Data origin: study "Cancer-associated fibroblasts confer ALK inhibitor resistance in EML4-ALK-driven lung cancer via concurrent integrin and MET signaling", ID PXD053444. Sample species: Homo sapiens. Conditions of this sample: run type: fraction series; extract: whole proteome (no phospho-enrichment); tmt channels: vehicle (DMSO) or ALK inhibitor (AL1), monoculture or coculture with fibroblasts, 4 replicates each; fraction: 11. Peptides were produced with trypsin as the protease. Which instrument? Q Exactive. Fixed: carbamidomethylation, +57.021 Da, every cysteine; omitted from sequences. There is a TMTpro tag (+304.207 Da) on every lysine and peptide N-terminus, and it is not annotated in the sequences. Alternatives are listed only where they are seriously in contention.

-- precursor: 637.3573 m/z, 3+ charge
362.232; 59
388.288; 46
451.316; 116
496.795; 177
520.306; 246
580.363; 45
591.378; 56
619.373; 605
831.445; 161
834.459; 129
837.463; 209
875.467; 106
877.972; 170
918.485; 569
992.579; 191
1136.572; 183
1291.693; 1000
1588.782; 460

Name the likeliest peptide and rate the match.
GSAVPSDGQAREK (confidence 99%)

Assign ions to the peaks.
362.232 b(1) | 451.316 y(1) | 496.795 y(6)^2 | 520.306 b(3) | 580.363 y(2) | 591.378 a(4) | 619.373 b(4) | 918.485 b(7) | 992.579 y(6) | 1291.693 y(9)

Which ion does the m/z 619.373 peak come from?
Peak m/z 619.373 -> b(4): the first 4 residues (GSAV), charge 1+.

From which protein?
Single-stranded DNA-binding protein 3 (SSBP3, Q9BWW4), residues 7 to 19.

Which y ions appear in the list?
y1, y2, y6 and y9.